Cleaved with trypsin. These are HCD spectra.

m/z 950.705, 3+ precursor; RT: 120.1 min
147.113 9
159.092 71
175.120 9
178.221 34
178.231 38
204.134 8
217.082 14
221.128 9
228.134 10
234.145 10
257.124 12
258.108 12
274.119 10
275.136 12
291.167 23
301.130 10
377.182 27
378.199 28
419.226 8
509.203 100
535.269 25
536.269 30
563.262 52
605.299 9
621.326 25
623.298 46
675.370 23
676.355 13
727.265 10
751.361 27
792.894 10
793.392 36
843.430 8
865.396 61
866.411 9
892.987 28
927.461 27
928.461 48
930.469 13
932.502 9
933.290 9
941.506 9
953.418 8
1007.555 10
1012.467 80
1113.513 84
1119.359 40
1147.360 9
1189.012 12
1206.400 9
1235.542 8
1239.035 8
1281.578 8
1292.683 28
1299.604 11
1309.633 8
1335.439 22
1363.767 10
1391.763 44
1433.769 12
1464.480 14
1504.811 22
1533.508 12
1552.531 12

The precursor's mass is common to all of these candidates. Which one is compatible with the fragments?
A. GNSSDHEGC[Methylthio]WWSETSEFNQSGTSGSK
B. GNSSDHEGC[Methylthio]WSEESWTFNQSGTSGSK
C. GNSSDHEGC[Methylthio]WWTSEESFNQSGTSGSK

Choice B (GNSSDHEGC[Methylthio]WSEESWTFNQSGTSGSK). Matched fragment ions of the b and y series: 12 for A, 17 for B and 12 for C.

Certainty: firm
Peak identities: 147.113 y1 +K | 234.145 y2 +S | 291.167 y3 +G | 378.199 y4 +S | 536.269 y6 +GT | 623.298 y7 +S | 751.361 y8 +Q | 865.396 y9 +N | 1012.467 y10 +F | 1113.513 y11 +T | 1299.604 y12 +W | 727.265 b7 | 933.290 b9 +GC[Methylthio] | 1119.359 b10 +W | 1206.400 b11 +S | 1335.439 b12 +E | 1464.480 b13 +E | 605.299 y7-H2O | 1281.578 y12-H2O | 1533.508 b14-H2O | 217.082 SE internal | 274.119 WS internal | 159.092 imm W